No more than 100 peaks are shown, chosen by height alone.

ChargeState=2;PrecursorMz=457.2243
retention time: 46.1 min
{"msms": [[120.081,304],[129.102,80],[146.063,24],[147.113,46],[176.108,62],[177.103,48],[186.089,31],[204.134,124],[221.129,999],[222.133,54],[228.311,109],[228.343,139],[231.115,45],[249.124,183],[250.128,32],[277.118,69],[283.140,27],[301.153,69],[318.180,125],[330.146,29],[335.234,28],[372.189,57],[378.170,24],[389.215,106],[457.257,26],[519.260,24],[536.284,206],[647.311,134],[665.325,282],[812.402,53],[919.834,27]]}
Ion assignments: y1 147.113; y2 204.134; y3 318.180; y4 389.215; y5 536.284; y6 665.325; y7 812.402; b2 249.124; b3 378.170; y1-H2O 129.102; y3-NH3 301.153; y4-NH3 372.189; y5-NH3 519.260; y6-H2O 647.311; b2-H2O 231.115; a2 221.129; int(AN) 186.089; int(FE) 277.118; F immonium 120.081; a2+i 222.133; b2+i 250.128
Top hit: TFEFANGK (confident, 99%)
Modified residues: none; Chemical formula: C42H60N10O13; Precursor error: -0.1 ppm; Intensity explained: 85%; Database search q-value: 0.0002; Source protein: Serralysin (NCTC10529_01671, A0AAX2J4U5); Residues: 1054-1061; Species: Kingella kingae; Measured neutral mass: 912.434 Da; Stretches of unproven order: none

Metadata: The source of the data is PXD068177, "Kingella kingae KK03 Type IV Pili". The analysed material came from Kingella kingae PYKK081. Conditions of this sample: strain: KK03; genotype: wild type; material: purified type IV pili; medium: chocolate agar. The proteins underwent trypsin digestion. Recorded on Orbitrap Exploris 480.